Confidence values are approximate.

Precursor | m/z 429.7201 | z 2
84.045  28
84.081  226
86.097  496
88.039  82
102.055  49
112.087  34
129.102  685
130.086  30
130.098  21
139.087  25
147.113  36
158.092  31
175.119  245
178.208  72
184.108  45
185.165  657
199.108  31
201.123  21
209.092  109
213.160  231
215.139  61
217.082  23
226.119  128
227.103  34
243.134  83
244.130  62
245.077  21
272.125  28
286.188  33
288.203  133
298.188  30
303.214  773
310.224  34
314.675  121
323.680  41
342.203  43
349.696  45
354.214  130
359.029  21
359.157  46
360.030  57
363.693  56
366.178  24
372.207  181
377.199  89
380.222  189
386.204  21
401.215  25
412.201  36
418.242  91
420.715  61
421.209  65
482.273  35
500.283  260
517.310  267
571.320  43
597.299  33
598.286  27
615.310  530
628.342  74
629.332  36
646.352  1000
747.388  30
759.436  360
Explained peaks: none
Sequence: no reliable match
Observed mass: 857.426 Da

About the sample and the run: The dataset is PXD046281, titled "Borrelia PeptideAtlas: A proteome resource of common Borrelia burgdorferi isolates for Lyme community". This sample is of Borreliella burgdorferi origin. Recorded for this sample: run type: fraction series; strain: B31-5A4; extract: total proteome, high pH reversed-phase fractionation; fraction: fraction 8.